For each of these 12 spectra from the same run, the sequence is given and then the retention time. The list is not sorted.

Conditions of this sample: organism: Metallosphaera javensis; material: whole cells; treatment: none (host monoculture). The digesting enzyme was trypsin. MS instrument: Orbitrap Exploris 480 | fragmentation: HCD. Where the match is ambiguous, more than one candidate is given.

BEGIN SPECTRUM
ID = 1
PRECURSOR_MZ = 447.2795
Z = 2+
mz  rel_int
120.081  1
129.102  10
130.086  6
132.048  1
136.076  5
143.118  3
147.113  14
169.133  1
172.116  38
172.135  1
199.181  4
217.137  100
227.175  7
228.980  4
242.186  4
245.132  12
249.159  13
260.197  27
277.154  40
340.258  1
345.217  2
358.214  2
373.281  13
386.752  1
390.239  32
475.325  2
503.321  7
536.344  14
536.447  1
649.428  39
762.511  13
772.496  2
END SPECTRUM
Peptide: MILYILK
How sure: 0.99
Annotated peaks: {"129.102": "y1-H2O", "130.086": "y1-NH3", "136.076": "immonium Y", "147.113": "y1", "199.181": "int(IL-CO)", "217.137": "a2", "227.175": "int(IL)", "242.186": "y2-H2O", "245.132": "b2", "249.159": "int(LY-CO)", "260.197": "y2", "277.154": "int(LY)", "358.214": "b3", "373.281": "y3", "390.239": "int(ILY)", "503.321": "int(ILYI)", "536.344": "y4", "649.428": "y5", "762.511": "y6"}
RT (min): 56.5

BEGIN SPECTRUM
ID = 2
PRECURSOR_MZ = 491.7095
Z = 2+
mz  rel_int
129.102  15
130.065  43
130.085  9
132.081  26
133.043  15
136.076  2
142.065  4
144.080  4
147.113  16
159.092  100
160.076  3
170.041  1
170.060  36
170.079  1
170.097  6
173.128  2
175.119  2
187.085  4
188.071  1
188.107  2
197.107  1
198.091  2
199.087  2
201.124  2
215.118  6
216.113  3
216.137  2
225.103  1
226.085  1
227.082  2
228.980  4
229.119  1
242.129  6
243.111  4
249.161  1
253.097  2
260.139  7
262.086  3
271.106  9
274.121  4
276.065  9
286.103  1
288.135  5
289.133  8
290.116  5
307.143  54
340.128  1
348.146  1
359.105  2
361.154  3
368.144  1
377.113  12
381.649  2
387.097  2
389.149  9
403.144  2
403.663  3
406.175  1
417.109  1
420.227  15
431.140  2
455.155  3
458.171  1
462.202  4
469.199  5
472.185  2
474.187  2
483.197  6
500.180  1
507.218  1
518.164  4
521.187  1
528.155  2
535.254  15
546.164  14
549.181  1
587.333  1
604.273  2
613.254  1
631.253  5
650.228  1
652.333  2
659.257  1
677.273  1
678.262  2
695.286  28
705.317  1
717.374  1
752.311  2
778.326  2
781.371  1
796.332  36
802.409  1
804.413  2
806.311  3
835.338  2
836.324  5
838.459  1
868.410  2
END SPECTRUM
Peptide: WTC[Carbamidomethyl]DIC[Carbamidomethyl]K
How sure: 0.99
Annotated peaks: {"129.102": "y1-H2O", "130.085": "y1-NH3", "133.043": "immonium C(cam)", "147.113": "y1", "159.092": "immonium W", "201.124": "int(DI-CO)", "229.119": "int(DI)", "260.139": "a2", "262.086": "int(TC[Carbamidomethyl])", "274.121": "int(IC[Carbamidomethyl])", "276.065": "int(C[Carbamidomethyl]D)", "288.135": "b2", "289.133": "y2-H2O", "290.116": "y2-NH3", "307.143": "y2", "348.146": "y5^2+", "377.113": "int(TC[Carbamidomethyl]D)", "389.149": "int(C[Carbamidomethyl]DI)", "420.227": "y3", "483.197": "p-NH3^2+", "535.254": "y4", "549.181": "int(C[Carbamidomethyl]DIC[Carbamidomethyl])", "677.273": "y5-H2O", "678.262": "y5-NH3", "695.286": "y5", "778.326": "y6-H2O", "796.332": "y6"}
RT (min): 27.0

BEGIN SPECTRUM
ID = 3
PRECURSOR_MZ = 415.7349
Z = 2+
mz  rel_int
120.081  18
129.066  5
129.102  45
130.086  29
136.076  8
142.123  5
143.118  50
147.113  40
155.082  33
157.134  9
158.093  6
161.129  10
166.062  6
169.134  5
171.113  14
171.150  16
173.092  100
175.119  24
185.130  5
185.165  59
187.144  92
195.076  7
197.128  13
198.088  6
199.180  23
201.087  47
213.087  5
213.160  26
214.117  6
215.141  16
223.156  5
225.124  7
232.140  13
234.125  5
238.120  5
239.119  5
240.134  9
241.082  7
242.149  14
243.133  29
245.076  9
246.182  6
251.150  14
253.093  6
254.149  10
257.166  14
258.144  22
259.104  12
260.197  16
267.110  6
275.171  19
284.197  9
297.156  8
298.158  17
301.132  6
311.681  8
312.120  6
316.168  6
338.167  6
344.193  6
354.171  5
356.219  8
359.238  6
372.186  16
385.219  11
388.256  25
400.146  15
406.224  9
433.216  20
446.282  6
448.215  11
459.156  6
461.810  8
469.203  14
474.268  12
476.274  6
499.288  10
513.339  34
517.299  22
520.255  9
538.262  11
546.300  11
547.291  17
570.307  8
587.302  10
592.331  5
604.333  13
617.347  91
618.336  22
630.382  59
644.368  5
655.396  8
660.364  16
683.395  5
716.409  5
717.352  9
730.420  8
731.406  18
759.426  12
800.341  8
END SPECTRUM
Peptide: AELELQK
How sure: 0.99
Annotated peaks: {"129.102": "y1-H2O", "130.086": "y1-NH3", "147.113": "y1", "173.092": "a2", "201.087": "b2", "258.144": "y2-NH3", "275.171": "y2", "356.219": "int(LEL)", "388.256": "y3", "499.288": "y4-H2O", "517.299": "y4", "630.382": "y5", "759.426": "y6"}
RT (min): 25.4

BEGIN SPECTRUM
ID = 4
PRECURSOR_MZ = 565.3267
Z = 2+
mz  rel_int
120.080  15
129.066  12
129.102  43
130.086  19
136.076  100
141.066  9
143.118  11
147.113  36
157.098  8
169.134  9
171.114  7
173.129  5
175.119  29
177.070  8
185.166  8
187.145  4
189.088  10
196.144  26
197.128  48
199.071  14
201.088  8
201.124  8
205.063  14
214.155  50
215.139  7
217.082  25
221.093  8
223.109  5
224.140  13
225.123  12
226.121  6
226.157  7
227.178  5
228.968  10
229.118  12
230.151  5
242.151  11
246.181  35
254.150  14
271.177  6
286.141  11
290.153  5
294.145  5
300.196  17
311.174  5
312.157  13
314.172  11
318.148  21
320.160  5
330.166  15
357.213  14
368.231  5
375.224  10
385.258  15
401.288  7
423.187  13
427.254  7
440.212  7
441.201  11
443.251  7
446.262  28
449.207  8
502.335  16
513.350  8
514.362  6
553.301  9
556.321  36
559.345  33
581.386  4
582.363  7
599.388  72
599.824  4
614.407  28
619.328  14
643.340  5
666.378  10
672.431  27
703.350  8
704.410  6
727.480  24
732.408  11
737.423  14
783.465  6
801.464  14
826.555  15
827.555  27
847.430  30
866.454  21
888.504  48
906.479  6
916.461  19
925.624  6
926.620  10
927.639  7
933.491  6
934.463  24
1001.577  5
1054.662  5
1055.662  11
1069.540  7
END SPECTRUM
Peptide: QLSELLAEVK
How sure: 0.99
Annotated peaks: {"129.102": "y1-H2O", "130.086": "y1-NH3", "147.113": "y1", "214.155": "a2", "224.140": "b2-H2O", "225.123": "b2-NH3", "242.151": "b2", "246.181": "y2", "311.174": "b3-H2O", "312.157": "b3-NH3", "314.172": "int(LAE)", "330.166": "int(LSE)", "357.213": "y3-H2O", "375.224": "y3", "427.254": "int(ELLA)", "440.212": "b4-H2O", "441.201": "b4-NH3", "443.251": "int(LSEL)", "446.262": "y4", "553.301": "b5-H2O", "556.321": "p-H2O^2+", "559.345": "y5", "666.378": "b6-H2O", "672.431": "y6", "737.423": "b7-H2O", "783.465": "y7-H2O", "801.464": "y7", "866.454": "b8-H2O", "888.504": "y8"}
Probably mixed in: M[Oxidation]GIYGVEVVITKPLR [z=3] - y1 175.119, b2 205.063, b3 318.148, y3 385.258, y4 513.350, y6 727.480, y7 826.555, y8 925.624, y9 1054.662
RT (min): 52.9

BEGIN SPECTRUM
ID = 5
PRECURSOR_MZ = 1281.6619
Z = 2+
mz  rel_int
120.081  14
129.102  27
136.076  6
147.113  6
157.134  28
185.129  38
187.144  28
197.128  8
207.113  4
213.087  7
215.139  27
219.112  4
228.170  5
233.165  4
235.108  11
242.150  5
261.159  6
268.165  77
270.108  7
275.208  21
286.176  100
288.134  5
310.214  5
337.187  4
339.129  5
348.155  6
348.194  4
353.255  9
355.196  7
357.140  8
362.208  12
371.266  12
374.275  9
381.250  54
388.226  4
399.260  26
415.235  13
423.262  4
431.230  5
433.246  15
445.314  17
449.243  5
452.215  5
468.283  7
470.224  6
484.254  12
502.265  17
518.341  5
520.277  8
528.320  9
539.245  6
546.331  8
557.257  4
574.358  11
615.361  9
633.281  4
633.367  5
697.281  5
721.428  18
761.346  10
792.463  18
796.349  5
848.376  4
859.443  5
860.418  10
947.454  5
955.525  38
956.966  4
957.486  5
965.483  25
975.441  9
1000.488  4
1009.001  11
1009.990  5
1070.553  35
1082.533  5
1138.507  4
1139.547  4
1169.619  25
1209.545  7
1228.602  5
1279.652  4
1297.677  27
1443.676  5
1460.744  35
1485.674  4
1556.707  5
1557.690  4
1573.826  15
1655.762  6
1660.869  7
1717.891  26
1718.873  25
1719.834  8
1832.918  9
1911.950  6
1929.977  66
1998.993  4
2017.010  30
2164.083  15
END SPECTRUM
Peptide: AITIFSPDGSLYQVDYAFEAVKK
How sure: 0.99
Annotated peaks: {"120.081": "immonium F", "129.102": "y1-H2O", "136.076": "immonium Y", "147.113": "y1", "157.134": "a2", "185.129": "b2", "187.144": "int(IT-CO)", "197.128": "int(IT-H2O)", "207.113": "int(FS-CO)", "213.087": "int(PD)", "215.139": "int(IT)", "219.112": "int(AF)", "228.170": "int(VK)", "233.165": "int(IF-CO)", "235.108": "int(FS)", "261.159": "int(IF)", "268.165": "b3-H2O", "270.108": "int(PDG)", "275.208": "y2", "286.176": "b3", "348.155": "int(AFE)", "348.194": "int(IFS)", "357.140": "int(SPDG)", "362.208": "int(TIF)", "371.266": "a4", "374.275": "y3", "381.250": "b4-H2O", "399.260": "b4", "445.314": "y4", "449.243": "int(TIFS)", "470.224": "int(PDGSL)", "528.320": "b5-H2O", "546.331": "b5", "574.358": "y5", "633.367": "b6", "721.428": "y6", "792.463": "y7", "859.443": "y15^2+", "955.525": "y8", "956.966": "y17-NH3^2+", "965.483": "y17^2+", "1000.488": "y18-NH3^2+", "1009.001": "y18^2+", "1070.553": "y9", "1082.533": "y19^2+", "1169.619": "y10", "1297.677": "y11", "1460.744": "y12", "1573.826": "y13", "1660.869": "y14", "1717.891": "y15", "1832.918": "y16", "1911.950": "y17-H2O", "1929.977": "y17", "1998.993": "y18-H2O", "2017.010": "y18", "2164.083": "y19"}
RT (min): 73.5

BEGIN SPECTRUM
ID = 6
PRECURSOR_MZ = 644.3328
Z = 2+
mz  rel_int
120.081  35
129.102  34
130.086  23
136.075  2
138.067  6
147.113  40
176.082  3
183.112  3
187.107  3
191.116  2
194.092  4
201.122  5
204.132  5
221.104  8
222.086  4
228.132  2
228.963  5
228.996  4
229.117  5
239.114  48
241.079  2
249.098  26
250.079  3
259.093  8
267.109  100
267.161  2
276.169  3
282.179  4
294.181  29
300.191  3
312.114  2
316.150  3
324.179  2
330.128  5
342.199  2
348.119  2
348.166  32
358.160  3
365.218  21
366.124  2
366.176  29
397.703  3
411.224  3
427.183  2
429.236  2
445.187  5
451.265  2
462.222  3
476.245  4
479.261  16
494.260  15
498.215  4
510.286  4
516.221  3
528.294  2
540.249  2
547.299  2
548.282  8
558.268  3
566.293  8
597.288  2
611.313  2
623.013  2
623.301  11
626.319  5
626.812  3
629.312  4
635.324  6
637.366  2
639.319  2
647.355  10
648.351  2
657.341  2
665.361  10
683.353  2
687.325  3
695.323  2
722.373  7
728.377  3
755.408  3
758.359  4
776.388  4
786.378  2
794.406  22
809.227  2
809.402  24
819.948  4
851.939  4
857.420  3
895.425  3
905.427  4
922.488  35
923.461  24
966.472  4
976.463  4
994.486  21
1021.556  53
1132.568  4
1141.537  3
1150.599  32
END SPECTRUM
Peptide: HEVLSVEEAFK
How sure: 0.99
Annotated peaks: {"120.081": "immonium F", "129.102": "y1-H2O", "130.086": "y1-NH3", "147.113": "y1", "183.112": "int(LS-H2O)", "187.107": "int(SV)", "201.122": "int(LS)", "229.117": "int(EV)", "239.114": "a2", "249.098": "b2-H2O", "259.093": "int(EE)", "267.109": "b2", "276.169": "y2-H2O", "282.179": "int(VLS-H2O)", "294.181": "y2", "300.191": "int(VLS)", "316.150": "int(SVE)", "324.179": "b6-H2O^2+", "330.128": "int(EEA)", "348.166": "b3-H2O", "358.160": "int(VEE)", "365.218": "y3", "366.176": "b3", "397.703": "b7^2+", "429.236": "int(EVLS)", "451.265": "a4", "462.222": "b8^2+", "476.245": "y4-H2O", "479.261": "b4", "494.260": "y4", "548.282": "b5-H2O", "566.293": "b5", "623.301": "y5", "635.324": "p-H2O^2+", "637.366": "a6", "647.355": "b6-H2O", "665.361": "b6", "722.373": "y6", "776.388": "b7-H2O", "794.406": "b7", "809.402": "y7", "922.488": "y8", "994.486": "b9", "1021.556": "y9", "1150.599": "y10"}
RT (min): 38.6

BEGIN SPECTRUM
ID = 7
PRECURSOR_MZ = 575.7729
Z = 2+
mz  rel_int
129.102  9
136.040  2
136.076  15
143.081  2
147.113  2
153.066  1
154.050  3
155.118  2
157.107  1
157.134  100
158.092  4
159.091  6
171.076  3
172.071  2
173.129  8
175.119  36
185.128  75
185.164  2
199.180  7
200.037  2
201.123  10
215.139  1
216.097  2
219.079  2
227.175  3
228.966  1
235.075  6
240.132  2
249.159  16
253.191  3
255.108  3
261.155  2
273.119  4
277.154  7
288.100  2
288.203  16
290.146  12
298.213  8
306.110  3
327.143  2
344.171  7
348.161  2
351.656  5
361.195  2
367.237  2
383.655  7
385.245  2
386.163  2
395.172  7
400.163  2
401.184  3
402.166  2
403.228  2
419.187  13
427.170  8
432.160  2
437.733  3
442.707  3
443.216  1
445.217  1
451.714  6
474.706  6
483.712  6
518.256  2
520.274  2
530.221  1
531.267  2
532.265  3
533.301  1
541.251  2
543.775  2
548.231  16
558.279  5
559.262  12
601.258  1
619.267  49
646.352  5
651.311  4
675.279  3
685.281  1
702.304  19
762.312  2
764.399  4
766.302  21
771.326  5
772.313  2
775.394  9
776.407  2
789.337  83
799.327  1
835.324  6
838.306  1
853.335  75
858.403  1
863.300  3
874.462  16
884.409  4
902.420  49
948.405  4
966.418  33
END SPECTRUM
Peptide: ALLSM[Oxidation]AEEDR
How sure: 0.99
Annotated peaks: {"157.107": "y1-H2O", "157.134": "a2", "158.092": "y1-NH3", "173.129": "int(LS-CO)", "175.119": "y1", "185.128": "b2", "199.180": "int(LL-CO)", "201.123": "int(LS)", "219.079": "int(M[Oxidation]A)", "227.175": "int(LL)", "235.075": "int(SM[Oxidation])", "273.119": "y2-NH3", "288.100": "int(SM[Oxidation]A-H2O)", "290.146": "y2", "298.213": "b3", "306.110": "int(SM[Oxidation]A)", "348.161": "int(LSM[Oxidation])", "351.656": "y6-CH4SO^2+", "367.237": "b4-H2O", "383.655": "y6^2+", "385.245": "b4", "395.172": "y7-CH4SO^2+", "402.166": "y3-NH3", "419.187": "y3", "427.170": "y7^2+", "451.714": "y8-CH4SO^2+", "474.706": "y8-H2O^2+", "483.712": "y8^2+", "530.221": "y4-H2O", "543.775": "p-CH4SO^2+", "548.231": "y4", "601.258": "y5-H2O", "619.267": "y5", "702.304": "y6-CH4SO", "766.302": "y6", "789.337": "y7-CH4SO", "835.324": "y7-H2O", "853.335": "y7", "902.420": "y8-CH4SO", "948.405": "y8-H2O", "966.418": "y8"}
RT (min): 28.6

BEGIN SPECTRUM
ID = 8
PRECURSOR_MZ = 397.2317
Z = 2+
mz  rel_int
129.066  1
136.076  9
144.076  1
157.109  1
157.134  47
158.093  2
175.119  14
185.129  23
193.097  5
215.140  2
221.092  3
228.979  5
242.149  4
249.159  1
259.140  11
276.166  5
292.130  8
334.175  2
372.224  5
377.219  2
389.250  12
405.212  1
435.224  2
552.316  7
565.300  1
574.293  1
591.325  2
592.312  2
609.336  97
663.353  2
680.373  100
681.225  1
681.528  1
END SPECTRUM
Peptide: IAGYITR
How sure: 0.95
Annotated peaks: {"129.066": "int(AG)", "136.076": "immonium Y", "157.109": "y1-H2O", "157.134": "a2", "158.093": "y1-NH3", "175.119": "y1", "185.129": "b2", "193.097": "int(GY-CO)", "215.140": "int(IT)", "221.092": "int(GY)", "242.149": "b3", "259.140": "y2-NH3", "276.166": "y2", "292.130": "int(AGY)", "334.175": "int(GYI)", "372.224": "y3-NH3", "377.219": "a4", "389.250": "y3", "405.212": "b4", "435.224": "int(GYIT)", "552.316": "y4", "591.325": "y5-H2O", "592.312": "y5-NH3", "609.336": "y5", "680.373": "y6"}
RT (min): 25.8

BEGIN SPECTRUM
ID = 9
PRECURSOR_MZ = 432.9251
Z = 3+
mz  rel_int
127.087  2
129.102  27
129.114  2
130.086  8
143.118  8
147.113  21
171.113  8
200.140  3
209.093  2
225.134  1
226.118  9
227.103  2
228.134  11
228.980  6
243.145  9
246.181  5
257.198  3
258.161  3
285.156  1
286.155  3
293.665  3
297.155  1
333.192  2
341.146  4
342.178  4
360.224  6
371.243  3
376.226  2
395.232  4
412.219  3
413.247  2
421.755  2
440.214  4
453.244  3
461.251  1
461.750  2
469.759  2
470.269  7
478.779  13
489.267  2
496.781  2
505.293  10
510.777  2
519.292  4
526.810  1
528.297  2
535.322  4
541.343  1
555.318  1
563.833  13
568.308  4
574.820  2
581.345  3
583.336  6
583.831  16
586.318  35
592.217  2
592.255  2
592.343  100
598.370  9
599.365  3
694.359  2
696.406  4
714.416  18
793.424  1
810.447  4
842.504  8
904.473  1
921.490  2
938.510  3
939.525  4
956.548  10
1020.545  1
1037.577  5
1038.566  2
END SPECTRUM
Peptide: IGGINKKPENVK
How sure: 0.99
Annotated peaks: {"129.102": "y1-H2O", "130.086": "y1-NH3", "143.118": "a2", "147.113": "y1", "171.113": "b2", "200.140": "a3", "209.093": "int(PE-H2O)", "227.103": "int(PE)", "228.134": "b3", "243.145": "int(NK)", "246.181": "y2", "257.198": "int(KK)", "285.156": "int(GIN)", "293.665": "y5^2+", "341.146": "int(PEN)", "342.178": "int(GGIN)", "360.224": "y3", "371.243": "int(NKK)", "376.226": "y10^3+", "395.232": "y11^3+", "413.247": "y7-NH3^2+", "421.755": "y7^2+", "440.214": "int(PENV)", "470.269": "y8-NH3^2+", "478.779": "y8^2+", "489.267": "y4", "526.810": "y9-NH3^2+", "535.322": "y9^2+", "555.318": "y10-NH3^2+", "563.833": "y10^2+", "568.308": "y5-H2O", "583.336": "y11-H2O^2+", "583.831": "y11-NH3^2+", "586.318": "y5", "592.343": "y11^2+", "696.406": "y6-H2O", "714.416": "y6", "842.504": "y7", "939.525": "y8-NH3", "956.548": "y8"}
RT (min): 17.5

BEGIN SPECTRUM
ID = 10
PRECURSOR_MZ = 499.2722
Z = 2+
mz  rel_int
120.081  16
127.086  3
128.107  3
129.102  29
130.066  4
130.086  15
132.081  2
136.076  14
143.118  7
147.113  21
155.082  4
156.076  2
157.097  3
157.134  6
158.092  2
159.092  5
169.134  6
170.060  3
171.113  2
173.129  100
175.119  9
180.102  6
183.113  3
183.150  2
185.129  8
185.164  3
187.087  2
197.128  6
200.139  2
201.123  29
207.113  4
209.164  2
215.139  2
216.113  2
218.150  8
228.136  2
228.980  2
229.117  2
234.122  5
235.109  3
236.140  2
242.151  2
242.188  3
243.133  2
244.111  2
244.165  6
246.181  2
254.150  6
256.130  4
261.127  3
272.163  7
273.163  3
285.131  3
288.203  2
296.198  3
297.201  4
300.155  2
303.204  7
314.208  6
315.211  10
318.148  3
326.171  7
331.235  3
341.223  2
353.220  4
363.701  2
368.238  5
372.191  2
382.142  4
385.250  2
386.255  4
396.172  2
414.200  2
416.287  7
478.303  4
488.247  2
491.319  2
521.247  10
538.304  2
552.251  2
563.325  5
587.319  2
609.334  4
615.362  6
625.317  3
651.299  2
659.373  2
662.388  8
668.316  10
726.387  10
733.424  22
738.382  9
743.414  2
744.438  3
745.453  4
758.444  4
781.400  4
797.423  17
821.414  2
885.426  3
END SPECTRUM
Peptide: SLAYM[Oxidation]IGVK
How sure: 0.99
Annotated peaks: {"129.102": "y1-H2O", "130.086": "y1-NH3", "136.076": "immonium Y", "143.118": "int(IG-CO)", "147.113": "y1", "157.097": "int(GV)", "157.134": "int(LA-CO)", "171.113": "int(IG)", "173.129": "a2", "183.113": "b2-H2O", "185.129": "int(LA)", "201.123": "b2", "207.113": "int(AY-CO)", "235.109": "int(AY)", "244.165": "a3", "246.181": "y2", "254.150": "b3-H2O", "261.127": "int(M[Oxidation]I)", "272.163": "b3", "303.204": "y3", "318.148": "int(M[Oxidation]IG)", "363.701": "y6^2+", "382.142": "int(AYM[Oxidation])", "416.287": "y4", "563.325": "y5", "662.388": "y6-CH4SO", "726.387": "y6", "733.424": "y7-CH4SO", "797.423": "y7"}
RT (min): 46.2

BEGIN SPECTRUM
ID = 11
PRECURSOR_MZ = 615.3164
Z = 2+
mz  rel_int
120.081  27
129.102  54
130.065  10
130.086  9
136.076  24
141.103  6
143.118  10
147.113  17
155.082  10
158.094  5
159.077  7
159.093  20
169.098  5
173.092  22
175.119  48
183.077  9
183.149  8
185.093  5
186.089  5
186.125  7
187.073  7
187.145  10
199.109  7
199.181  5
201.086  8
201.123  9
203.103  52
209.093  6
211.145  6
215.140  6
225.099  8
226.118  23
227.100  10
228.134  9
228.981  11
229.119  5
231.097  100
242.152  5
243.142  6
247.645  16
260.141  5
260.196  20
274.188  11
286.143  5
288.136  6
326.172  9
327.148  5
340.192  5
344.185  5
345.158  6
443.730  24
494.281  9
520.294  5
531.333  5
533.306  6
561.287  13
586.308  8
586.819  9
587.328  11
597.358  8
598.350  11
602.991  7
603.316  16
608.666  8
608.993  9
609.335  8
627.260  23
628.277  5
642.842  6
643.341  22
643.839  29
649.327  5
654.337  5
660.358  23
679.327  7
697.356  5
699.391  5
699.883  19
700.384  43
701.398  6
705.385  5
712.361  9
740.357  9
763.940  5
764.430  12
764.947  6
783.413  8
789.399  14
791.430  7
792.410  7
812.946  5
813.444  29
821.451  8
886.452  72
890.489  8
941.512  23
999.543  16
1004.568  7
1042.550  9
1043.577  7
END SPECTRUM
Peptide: TELPEVGEDIK
How sure: 0.99
Annotated peaks: {"129.102": "y1-H2O", "130.086": "y1-NH3", "147.113": "y1", "203.103": "a2", "231.097": "b2", "260.196": "y2", "326.172": "b3-H2O", "344.185": "b3", "443.730": "y8^2+", "561.287": "y5", "627.260": "int(PEVGED)", "660.358": "y6", "789.399": "y7", "886.452": "y8", "999.543": "y9"}
Probably mixed in: WTGAPLGEEIR [z=2] - y1 175.119, b2 288.136, b3 345.158, y7 813.444, y9 941.512, y10 1042.550
RT (min): 43.4

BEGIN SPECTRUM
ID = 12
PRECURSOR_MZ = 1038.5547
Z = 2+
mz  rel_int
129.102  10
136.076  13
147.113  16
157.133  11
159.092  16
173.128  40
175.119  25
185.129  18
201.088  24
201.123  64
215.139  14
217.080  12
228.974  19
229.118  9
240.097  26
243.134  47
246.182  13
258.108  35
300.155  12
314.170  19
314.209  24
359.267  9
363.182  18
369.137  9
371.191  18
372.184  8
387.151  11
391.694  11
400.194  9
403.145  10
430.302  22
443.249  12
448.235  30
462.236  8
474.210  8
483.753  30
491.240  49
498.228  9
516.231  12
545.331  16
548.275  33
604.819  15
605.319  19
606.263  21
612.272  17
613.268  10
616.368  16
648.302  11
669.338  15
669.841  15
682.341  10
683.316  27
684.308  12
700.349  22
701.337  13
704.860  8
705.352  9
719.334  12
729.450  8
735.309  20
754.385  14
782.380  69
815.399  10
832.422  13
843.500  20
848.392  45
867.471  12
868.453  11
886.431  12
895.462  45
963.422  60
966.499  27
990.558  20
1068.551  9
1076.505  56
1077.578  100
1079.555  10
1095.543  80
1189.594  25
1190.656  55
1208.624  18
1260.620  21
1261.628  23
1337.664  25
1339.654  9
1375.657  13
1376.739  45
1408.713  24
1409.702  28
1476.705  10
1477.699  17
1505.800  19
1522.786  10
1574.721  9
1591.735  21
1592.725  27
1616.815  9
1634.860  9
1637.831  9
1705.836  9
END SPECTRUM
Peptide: SLLEQEWISFNLADALVK
How sure: 0.99
Annotated peaks: {"129.102": "y1-H2O", "147.113": "y1", "159.092": "immonium W", "173.128": "a2", "201.123": "b2", "246.182": "y2", "258.108": "int(ADA)", "300.155": "int(LAD)", "314.209": "b3", "359.267": "y3", "369.137": "int(EQE-H2O)", "371.191": "int(LEQ)", "387.151": "int(EQE)", "430.302": "y4", "443.249": "b4", "462.236": "int(ISFN)", "545.331": "y5", "616.368": "y6", "682.341": "b6-H2O", "683.316": "b6-NH3", "700.349": "b6", "729.450": "y7", "843.500": "y8", "886.431": "b7", "990.558": "y9", "1068.551": "b9-H2O", "1077.578": "y10", "1376.739": "y12", "1505.800": "y13", "1616.815": "y14-NH3"}
RT (min): 77.8